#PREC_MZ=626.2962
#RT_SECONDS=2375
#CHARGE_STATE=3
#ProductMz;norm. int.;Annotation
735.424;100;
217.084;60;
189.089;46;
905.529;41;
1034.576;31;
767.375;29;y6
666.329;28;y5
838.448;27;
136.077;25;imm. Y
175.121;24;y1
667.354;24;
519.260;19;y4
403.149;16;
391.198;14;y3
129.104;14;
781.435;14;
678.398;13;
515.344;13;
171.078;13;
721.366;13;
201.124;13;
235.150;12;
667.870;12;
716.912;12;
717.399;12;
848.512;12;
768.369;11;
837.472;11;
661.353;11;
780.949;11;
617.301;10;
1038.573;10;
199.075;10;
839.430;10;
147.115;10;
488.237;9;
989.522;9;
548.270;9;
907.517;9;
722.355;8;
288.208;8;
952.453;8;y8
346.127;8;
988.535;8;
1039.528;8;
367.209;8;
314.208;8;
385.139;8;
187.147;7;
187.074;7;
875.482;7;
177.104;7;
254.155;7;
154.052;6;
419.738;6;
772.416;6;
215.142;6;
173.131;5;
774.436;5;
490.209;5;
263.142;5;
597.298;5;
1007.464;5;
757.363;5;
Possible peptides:
* AGNEYVGFSNATFQSER 90%
Formula: C81H117N23O29; Error: +14.9 ppm; Matched intensity: 16%; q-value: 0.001; Species: Homo sapiens; Neutral mass: 1875.867 Da; Termini: one end was not made by the enzyme; Residues the ladder does not order: A1-S9, N10-A11, S15-E16

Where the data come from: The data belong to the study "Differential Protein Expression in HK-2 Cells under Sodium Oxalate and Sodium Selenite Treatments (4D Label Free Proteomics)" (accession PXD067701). Source species: Homo sapiens. Recorded for this sample: strain: HK-2; material: cells. The protease used was trypsin. Acquisition: HCD on Q Exactive.